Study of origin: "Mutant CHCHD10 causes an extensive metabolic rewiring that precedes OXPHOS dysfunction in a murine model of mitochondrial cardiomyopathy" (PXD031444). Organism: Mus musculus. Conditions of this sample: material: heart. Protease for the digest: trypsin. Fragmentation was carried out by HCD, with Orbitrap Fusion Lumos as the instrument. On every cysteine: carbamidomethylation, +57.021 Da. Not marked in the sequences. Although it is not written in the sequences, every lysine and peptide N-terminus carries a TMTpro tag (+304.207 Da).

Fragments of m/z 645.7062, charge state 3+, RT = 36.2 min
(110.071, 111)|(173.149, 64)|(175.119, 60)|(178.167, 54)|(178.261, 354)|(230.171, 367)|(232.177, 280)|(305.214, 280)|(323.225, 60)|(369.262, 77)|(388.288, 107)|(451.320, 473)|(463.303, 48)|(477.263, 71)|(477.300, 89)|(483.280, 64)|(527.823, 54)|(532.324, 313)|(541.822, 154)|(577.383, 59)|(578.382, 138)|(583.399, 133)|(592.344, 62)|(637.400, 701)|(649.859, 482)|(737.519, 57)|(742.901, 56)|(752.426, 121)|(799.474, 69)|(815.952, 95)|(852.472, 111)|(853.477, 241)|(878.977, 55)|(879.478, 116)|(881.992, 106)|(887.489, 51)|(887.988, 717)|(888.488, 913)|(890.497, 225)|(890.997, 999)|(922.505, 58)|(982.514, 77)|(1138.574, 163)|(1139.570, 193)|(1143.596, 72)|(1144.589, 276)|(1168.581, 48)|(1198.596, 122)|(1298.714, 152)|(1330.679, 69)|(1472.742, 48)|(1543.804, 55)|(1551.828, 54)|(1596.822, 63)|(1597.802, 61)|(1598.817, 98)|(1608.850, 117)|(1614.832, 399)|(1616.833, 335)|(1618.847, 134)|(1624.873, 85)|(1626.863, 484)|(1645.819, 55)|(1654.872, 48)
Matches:
  KSEETDWK: 99%
Formula: C68[13C]21H142N14[15N]6O26 | Calculated monoisotopic mass: 1934.0931 Da | Share of listed intensity explained: 27% | Backbone bonds with an ion: 6 of 7 | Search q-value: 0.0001 | Protein's organism: Mus musculus
Labelled peaks:
mz,ion
305.21,cleaved tag
369.26,b1++
451.32,y1
477.30,b3++
541.82,b4++
592.34,b5++
637.40,y2
649.86,b6++
737.52,b1
742.90,b7++
752.43,y3
853.48,y4
982.51,y5
1198.60,y7
1298.71,b6